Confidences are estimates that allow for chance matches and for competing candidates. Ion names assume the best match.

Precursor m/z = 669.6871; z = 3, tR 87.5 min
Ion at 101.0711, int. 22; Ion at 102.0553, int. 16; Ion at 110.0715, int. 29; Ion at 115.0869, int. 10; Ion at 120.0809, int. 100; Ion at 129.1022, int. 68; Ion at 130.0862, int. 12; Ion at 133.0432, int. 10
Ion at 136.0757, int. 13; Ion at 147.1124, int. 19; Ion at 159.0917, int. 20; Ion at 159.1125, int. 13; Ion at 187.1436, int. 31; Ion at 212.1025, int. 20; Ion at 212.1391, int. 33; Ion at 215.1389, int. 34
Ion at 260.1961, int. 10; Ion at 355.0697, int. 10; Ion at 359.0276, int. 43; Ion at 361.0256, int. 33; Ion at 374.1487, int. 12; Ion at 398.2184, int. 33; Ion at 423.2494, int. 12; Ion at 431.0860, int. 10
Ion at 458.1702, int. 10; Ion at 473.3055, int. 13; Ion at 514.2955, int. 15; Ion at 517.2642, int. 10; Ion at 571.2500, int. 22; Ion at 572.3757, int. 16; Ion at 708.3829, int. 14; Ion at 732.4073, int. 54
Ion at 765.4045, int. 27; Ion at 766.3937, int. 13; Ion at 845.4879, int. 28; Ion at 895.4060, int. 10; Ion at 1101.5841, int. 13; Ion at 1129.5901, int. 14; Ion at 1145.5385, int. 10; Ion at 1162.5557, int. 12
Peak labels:
mz,ion
102.0553,E immonium
110.0715,H immonium
120.0809,F immonium
129.1022,y1-H2O
130.0862,y1-NH3
133.0432,C(cam) immonium
147.1124,y1
212.1025,PN internal
260.1961,y2
374.1487,C[+57.0215]VN internal
398.2184,b3
423.2494,y7 2+
473.3055,y4
517.2642,b10 2+
572.3757,y5
708.3829,b6
732.4073,y6
765.4045,b7
845.4879,y7
1145.5385,b11-NH3
1162.5557,b11
Sequence: IFHPNVGPNGEIC[+57.0215]VNVLK
ID confidence: very high
Monoisotopic mass: 2006.0408 Da; Cleavages seen: 10 of 17; Measured neutral mass: 2006.039 Da

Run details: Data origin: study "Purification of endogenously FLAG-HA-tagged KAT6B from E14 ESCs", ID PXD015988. Species: Mus musculus. The peptides result from digestion with trypsin. Setup: Orbitrap Fusion Lumos, HCD.